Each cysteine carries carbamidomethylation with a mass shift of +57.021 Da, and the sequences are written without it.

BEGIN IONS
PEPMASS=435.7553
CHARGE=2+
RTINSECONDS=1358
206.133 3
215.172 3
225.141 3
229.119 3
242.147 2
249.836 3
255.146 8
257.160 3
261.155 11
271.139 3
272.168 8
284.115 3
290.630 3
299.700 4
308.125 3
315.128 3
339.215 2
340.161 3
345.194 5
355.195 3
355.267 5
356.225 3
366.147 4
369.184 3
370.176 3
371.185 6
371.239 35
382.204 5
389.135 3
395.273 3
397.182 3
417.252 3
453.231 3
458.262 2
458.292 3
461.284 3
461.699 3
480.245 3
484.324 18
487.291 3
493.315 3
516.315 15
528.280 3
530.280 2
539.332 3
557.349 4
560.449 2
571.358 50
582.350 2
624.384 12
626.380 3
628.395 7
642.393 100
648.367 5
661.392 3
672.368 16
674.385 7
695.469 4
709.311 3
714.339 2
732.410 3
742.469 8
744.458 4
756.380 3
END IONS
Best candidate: EVASIVPR (secure)
Mods: none | Chemical formula: C38H67N11O12 | Theoretical neutral mass: 869.4971 Da | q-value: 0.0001 | Protein: Hydrolase, TatD family (BruAb1_1002, Q57DD2) | Protein positions: 189-196 | Neutral mass: 869.496 Da | Stretches of unproven order: E1-V2, P7-R8
Assigned peaks: b2 (229.119), y2-NH3 (255.146), y2 (272.168), b4-H2O (369.184), y3 (371.239), y4 (484.324), y5 (571.358), y6-H2O (624.384), y6 (642.393)

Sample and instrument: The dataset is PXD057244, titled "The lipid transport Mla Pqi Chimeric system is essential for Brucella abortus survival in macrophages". Sample organism: Brucella abortus. Recorded for this sample: material: cell lysate; extract: Strep-tag affinity pull-down of MpcA (MagStrep XT beads). Digestion was done with trypsin. Recorded on timsTOF Pro.